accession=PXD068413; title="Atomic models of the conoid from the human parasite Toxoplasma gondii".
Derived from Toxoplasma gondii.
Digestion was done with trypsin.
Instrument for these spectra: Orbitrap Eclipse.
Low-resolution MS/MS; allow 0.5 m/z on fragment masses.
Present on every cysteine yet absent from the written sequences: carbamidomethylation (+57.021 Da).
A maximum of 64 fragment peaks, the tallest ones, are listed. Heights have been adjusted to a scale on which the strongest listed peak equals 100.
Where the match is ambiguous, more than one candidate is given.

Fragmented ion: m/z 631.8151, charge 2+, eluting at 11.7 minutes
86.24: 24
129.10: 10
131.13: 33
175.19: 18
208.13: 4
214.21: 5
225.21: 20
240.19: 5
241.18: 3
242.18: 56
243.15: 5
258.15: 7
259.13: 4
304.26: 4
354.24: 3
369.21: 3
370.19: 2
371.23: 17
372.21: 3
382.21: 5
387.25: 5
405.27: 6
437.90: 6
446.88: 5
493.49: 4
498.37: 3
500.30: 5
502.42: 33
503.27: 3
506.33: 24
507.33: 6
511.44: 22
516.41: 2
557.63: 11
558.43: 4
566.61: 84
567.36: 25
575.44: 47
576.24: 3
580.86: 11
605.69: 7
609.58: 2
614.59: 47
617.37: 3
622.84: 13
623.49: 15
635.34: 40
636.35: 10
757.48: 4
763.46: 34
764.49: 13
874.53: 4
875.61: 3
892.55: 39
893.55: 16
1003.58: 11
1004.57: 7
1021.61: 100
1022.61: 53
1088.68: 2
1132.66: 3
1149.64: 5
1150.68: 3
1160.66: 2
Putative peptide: LQEEKETTER (secure, 99%)
Modifications: none | Calculated monoisotopic mass: 1261.6150 Da | Precursor mass error: +0.5 ppm | Intensity explained: 66% | Bond coverage: 9 of 9 | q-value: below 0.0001 | Protein match: Uncharacterized protein (TGME49_258090, S8GBZ2) | Position in protein: 582-591 | Organism: Toxoplasma gondii
Fragment assignments: 175.19 (y1) | 214.21 (a2) | 225.21 (b2-NH3) | 242.18 (b2) | 304.26 (y2) | 354.24 (b3-NH3) | 371.23 (b3) | 372.21 (b3 M+1) | 382.21 (y6 2+) | 387.25 (y3-H2O) | 405.27 (y3) | 446.88 (y7 2+) | 500.30 (b4) | 502.42 (y8-H2O 2+) | 506.33 (y4) | 507.33 (y4 M+1) | 511.44 (y8 2+) | 575.44 (y9 2+) | 617.37 (y5-H2O) | 622.84 (precursor-H2O 2+) | 635.34 (y5) | 636.35 (y5 M+1) | 757.48 (b6) | 763.46 (y6) | 764.49 (y6 M+1) | 874.53 (y7-H2O) | 875.61 (y7-H2O M+1) | 892.55 (y7) | 893.55 (y7 M+1) | 1003.58 (y8-H2O) | 1021.61 (y8) | 1022.61 (y8 M+1) | 1088.68 (b9) | 1132.66 (y9-NH3) | 1149.64 (y9) | 1150.68 (y9 M+1)